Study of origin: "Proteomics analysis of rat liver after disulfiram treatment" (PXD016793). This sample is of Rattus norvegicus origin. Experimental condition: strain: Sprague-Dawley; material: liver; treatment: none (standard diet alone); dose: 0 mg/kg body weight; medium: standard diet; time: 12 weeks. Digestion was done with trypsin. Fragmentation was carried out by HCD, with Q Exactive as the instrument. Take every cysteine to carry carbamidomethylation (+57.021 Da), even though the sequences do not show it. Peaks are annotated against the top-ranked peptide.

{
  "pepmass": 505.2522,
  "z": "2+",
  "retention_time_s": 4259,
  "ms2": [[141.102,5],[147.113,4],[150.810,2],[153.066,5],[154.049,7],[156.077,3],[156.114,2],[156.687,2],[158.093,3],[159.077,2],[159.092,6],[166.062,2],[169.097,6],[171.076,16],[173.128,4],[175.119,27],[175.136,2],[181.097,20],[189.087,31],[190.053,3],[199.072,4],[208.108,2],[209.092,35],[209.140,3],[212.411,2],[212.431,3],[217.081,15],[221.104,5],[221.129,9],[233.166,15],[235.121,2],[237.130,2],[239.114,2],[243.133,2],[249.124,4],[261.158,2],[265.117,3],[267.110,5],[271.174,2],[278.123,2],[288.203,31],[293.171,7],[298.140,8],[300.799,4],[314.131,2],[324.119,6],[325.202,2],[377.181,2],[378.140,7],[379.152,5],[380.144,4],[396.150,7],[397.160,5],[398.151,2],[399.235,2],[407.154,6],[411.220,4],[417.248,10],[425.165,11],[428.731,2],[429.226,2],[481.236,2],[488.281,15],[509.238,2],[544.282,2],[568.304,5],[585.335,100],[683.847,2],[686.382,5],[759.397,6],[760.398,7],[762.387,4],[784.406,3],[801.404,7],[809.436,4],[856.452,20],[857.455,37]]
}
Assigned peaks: 175.119 y1, 288.203 y2, 417.248 y3, 488.281 y4, 585.335 y5, 293.171 y5^2+, 686.382 y6, 801.404 y7, 209.092 b2, 324.119 b3, 425.165 b4, 158.093 y1-NH3, 271.174 y2-NH3, 399.235 y3-H2O, 568.304 y5-NH3, 407.154 b4-H2O, 181.097 a2, 141.102 PA-CO internal, 169.097 PA internal, 189.087 DT-CO internal, 199.072 DT-H2O internal, 217.081 DT internal, 243.133 EL internal, 298.140 PAE internal, 411.220 PAEL internal
Proposed sequence: [Gln->pyro-Glu]-QPDTPAELR
Reliability: 0.99
Runners-up: none
Modified residues: cyclisation to pyroglutamate on the N-terminus | Formula: C43H68N12O16 | Theoretical neutral mass: 1008.4876 Da | Intensity explained: 59% | Backbone bonds with an ion: 7 of 8 | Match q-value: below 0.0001 | Precursor neutral mass: 1008.490 Da | Order not fixed by the main ion series: Q1-P2